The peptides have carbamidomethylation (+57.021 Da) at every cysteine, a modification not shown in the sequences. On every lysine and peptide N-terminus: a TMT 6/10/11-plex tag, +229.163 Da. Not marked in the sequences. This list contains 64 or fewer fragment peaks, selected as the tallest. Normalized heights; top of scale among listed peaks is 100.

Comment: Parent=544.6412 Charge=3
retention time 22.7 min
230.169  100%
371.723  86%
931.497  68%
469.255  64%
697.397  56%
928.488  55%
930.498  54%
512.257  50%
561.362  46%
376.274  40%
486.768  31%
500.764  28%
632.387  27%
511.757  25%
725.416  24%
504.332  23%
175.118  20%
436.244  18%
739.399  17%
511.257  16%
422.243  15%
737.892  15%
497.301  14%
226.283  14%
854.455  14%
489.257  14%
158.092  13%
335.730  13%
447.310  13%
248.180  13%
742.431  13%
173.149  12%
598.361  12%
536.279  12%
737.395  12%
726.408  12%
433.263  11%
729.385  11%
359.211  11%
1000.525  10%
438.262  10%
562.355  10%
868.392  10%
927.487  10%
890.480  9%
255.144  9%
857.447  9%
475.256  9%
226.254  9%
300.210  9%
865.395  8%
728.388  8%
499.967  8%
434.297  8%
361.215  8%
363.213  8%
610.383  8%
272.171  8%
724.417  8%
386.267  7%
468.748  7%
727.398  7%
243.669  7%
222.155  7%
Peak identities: y1+ (376.274), y2+ (447.310), y3+ (504.332), y4+ (561.362), y5+ (632.387), y7+ (890.480), b1+ (386.267), b4+ (742.431), b4++ (371.723), b5++ (436.244), b6+ (1000.525), b6++ (500.764), b7++ (536.279), b2-NH3+ (497.301), b3-NH3+ (610.383), b4-H2O+ (724.417), b4-NH3+ (725.416), b4-NH3++ (363.213), b5-NH3+ (854.455), cleaved tag (230.169)
Peptide candidates: {"RQLDEEAGGAK": "99%"}
Chemical formula: C63[13C]8H120N18[15N]2O23
Error: -1.6 ppm
Share of listed intensity explained: 39%
Bonds covered: 8 of 10
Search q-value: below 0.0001
Protein: Disks large homolog 5 (DLG5, Q8TDM6)
Residues: 42-52
Residues the ladder does not order: Q2-D4

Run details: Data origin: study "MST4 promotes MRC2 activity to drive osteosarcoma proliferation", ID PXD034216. Material from Homo sapiens was analysed. Sample conditions: strain: SaOS-2; material: osteosarcoma cells; tmt mix: MST4 overexpression and empty vector control, three replicates each. Proteins were digested with trypsin. MS instrument: Orbitrap Fusion | fragmentation: HCD.